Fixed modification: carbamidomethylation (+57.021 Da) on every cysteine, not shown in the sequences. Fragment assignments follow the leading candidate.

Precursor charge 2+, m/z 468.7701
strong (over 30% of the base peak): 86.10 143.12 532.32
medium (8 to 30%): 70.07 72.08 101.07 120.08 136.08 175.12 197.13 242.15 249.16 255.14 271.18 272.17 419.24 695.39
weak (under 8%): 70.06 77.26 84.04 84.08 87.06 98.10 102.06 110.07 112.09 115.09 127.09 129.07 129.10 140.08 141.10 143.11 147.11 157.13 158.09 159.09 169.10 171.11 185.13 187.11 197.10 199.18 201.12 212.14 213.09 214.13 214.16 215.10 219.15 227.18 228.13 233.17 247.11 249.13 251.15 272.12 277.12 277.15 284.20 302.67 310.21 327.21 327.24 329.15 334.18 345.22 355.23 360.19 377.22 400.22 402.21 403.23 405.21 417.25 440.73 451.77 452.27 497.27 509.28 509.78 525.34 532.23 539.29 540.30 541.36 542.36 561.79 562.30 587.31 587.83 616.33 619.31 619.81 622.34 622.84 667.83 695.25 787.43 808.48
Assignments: 175.12 -> y1; 272.17 -> y2; 419.24 -> y3; 532.32 -> y4; 695.39 -> y5; 808.48 -> y6; 129.07 -> b2; 242.15 -> b3; 405.21 -> b4; 158.09 -> y1-NH3; 255.14 -> y2-NH3; 402.21 -> y3-NH3; 101.07 -> a2; 214.16 -> a3; 377.22 -> a4; 157.13 -> int(AL-CO); 185.13 -> int(AL); 249.16 -> int(LY-CO); 277.15 -> int(LY); 70.07 -> Imm-P; 86.10 -> Imm-L/I; 112.09 -> Imm-R-NH3; 120.08 -> Imm-F; 136.08 -> Imm-Y
Suggested sequence: GALYLFPR
Confidence: 99%
Modified residues: none; Explained intensity: 64%; Bonds covered: 6 of 7; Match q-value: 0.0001; Species: Streptomyces peucetius

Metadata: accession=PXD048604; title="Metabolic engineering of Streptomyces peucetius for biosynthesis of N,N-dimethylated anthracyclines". Source species: Streptomyces peucetius subsp. caesius. Proteolytic enzyme: trypsin. Note that the data were acquired on Q Exactive HF with HCD fragmentation.